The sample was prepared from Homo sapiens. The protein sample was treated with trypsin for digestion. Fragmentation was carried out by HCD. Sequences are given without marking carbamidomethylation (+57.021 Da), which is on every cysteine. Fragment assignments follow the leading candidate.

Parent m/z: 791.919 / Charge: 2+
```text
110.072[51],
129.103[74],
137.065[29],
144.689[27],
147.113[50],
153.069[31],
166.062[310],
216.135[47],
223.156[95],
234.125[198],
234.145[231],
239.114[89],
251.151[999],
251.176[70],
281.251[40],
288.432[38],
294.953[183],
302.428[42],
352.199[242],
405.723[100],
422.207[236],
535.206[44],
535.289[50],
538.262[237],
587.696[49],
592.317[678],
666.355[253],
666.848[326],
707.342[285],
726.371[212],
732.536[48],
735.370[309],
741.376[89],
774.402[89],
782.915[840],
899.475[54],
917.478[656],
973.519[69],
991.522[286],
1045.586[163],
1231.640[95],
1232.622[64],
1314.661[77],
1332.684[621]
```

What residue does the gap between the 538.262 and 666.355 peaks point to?
The two peaks differ by 128.093; this matches lysine (K), residue mass 128.095.

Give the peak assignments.
147.113 y1+ +K | 234.145 y2+ +S | 422.207 y4+ +GM | 535.289 y5+ +I | 592.317 y6+ +G | 707.342 y7+ +N(+0.98) | 917.478 y9+ +PL | 1045.586 y10+ +K | 1231.640 y12+ +GE | 1332.684 y13+ +T | 666.848 y13++ | 735.370 y14++ +H | 251.151 b2+ +IH | 352.199 b3+ +T | 538.262 b5+ +GE | 666.355 b6+ +K | 991.522 b9+ +PLN(+0.98) | 129.103 y1-H2O+ | 216.135 y2-H2O+ | 899.475 y9-H2O+ | 1314.661 y13-H2O+ | 726.371 y14-H2O++ | 973.519 b9-H2O+ | 223.156 a2+ | 782.915 prec-H2O++ | 239.114 int(HT) | 110.072 Imm-H

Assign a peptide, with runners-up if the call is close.
IHTGEKPLN(+0.98)GIGMSK
Confidence: 99%

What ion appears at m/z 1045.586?
At m/z 1045.586 the ion is y10+, which denotes the last 10 residues (KPLNGIGMSK), charge 1+.

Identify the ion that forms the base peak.
The ion b2+ gives the peak at m/z 251.151; it corresponds to the first 2 residues (IH), charge 1+.

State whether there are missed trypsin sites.
None were missed.